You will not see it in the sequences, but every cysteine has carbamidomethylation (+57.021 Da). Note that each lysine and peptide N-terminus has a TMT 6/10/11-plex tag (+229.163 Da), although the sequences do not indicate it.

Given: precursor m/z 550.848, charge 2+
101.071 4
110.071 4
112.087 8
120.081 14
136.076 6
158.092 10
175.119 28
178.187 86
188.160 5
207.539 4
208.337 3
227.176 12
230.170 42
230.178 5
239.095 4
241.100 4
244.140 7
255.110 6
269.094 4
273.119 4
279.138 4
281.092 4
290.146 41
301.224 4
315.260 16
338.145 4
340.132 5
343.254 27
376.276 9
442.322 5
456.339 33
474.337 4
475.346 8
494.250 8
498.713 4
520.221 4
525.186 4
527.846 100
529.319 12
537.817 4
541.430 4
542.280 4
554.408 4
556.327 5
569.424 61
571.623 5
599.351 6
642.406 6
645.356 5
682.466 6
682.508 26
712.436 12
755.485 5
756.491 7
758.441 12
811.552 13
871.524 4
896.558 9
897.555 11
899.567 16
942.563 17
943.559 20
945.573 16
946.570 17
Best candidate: IILELDR
Match probability: 0.80
Alternatives: IILLEDR, 0.05
The order of two neighbouring residues is in doubt.
Precursor neutral mass: 1099.681 Da
Fragment matches, assuming the first: 569.424 = b3, 230.170 = cleaved tag, 290.146 = y2, 456.339 = b2, 175.119 = y1, 343.254 = b1, 315.260 = a1, 811.552 = b5, 758.441 = y6, 158.092 = y1-NH3, 112.087 = imm. R-NH3, 645.356 = y5, 273.119 = y2-NH3, 541.430 = a3

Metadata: Material from Homo sapiens was analysed. Micro-dissected arteriolar rings lysed in urea/thiourea/CHAPS buffer, FASP tryptic digestion, TMT 10-plex labelling, pooled, high-pH reverse-phase offline fractionation, low-pH nano-LC-MS/MS with data-dependent top-15 HCD on Orbitrap. The protease used was trypsin. Instrument and fragmentation method: Q Exactive, HCD.